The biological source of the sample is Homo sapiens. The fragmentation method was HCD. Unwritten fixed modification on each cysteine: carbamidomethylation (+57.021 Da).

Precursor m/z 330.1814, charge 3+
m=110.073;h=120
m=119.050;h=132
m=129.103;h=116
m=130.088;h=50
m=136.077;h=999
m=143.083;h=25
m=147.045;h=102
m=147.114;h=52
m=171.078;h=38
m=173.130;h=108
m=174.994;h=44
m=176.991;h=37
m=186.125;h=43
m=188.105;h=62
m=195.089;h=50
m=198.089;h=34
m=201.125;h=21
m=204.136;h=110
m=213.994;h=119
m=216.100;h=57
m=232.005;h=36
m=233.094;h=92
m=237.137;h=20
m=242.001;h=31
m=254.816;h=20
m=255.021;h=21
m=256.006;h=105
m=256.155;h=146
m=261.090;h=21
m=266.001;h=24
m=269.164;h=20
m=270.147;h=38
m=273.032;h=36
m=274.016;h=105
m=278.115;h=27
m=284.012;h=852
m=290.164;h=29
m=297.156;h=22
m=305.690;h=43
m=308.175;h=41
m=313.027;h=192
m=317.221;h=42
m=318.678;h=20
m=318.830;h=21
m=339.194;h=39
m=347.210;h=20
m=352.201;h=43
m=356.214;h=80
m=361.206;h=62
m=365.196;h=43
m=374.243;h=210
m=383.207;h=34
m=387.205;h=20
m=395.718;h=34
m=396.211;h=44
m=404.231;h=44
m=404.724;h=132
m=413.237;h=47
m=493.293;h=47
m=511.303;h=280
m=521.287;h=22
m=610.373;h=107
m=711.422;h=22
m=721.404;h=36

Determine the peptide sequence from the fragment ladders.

For the precursor at m/z 330.1814 in charge state 3+, the neutral mass is 987.522 Da.

The y series is read from the C-terminus and starts from water plus a proton (19.018):
y1 147.114: +128.096 = K
y2 204.136: +57.022 = G
y3 317.221: +113.085 = L/I
y4 374.243: +57.022 = G
y5 511.303: +137.060 = H
y6 610.373: +99.070 = V
y7 711.422: +101.049 = T
From the final y ion to the full peptide (MH+): 277.11 = a gap consistent with N + Y

Reading, N- to C-terminus: (277.11 Da)TVHGLGK (unresolved stretches are given as masses). Each L may be isoleucine.

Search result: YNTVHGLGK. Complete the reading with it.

YN weighs 277.106, for the gap of 277.11.
Total: 987.514 Da calculated, 987.522 Da from the precursor.

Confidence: high, 99%
Fragment matches: Y immonium = 136.077, y5 = 511.303, y4 = 374.243, y5^2+ = 256.155, y8-17^2+ = 404.724, H immonium = 110.073, y1-18 = 129.103, y2 = 204.136, int(TV-28) = 173.130, y6 = 610.373, y7^2+ = 356.214, int(NT-28) = 188.105, int(NT) = 216.100, y1 = 147.114, y1-17 = 130.088, int(HG) = 195.089, y8^2+ = 413.237, y8-18^2+ = 404.231, y2-18 = 186.125, int(HGLG) = 365.196, y6^2+ = 305.690, y3 = 317.221, int(HGL) = 308.175, int(NT-18) = 198.089, b2 = 278.115, y7 = 711.422, b2-17 = 261.090, int(TV) = 201.125, int(VH) = 237.137, y7-18^2+ = 347.210